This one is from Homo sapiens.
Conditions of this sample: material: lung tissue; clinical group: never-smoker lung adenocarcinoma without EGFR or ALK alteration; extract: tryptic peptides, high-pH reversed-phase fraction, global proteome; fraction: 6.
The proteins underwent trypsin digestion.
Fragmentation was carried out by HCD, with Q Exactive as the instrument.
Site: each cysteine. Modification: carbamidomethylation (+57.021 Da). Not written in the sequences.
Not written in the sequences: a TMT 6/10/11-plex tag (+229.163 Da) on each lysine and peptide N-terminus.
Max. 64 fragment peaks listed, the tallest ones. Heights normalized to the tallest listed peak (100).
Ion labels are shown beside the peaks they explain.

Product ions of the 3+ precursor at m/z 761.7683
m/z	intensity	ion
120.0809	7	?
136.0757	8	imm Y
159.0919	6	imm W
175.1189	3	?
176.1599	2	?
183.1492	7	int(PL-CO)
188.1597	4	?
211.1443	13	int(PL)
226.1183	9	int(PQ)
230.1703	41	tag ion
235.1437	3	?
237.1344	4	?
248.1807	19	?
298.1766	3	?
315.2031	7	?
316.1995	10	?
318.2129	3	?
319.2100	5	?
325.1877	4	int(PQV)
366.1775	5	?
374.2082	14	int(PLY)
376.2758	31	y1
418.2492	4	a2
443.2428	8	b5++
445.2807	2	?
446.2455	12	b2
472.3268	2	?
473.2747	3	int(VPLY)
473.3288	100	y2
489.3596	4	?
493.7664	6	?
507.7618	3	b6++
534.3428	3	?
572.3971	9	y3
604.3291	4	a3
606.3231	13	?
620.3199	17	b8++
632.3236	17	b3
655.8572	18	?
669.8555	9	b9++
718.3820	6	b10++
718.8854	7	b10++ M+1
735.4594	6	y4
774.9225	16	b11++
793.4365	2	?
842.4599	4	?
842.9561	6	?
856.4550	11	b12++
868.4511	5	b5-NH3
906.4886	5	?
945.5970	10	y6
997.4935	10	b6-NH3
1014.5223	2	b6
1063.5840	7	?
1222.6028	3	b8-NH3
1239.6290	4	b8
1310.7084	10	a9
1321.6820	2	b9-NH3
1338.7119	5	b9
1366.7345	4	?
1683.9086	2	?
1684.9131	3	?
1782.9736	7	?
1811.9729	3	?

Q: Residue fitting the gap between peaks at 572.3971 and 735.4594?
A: The match is tyrosine (Y): gap 163.0623, residue mass 163.0633.

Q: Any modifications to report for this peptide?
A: No, none.

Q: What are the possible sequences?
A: SEWPREPQVPLYVPK
Probability: 99%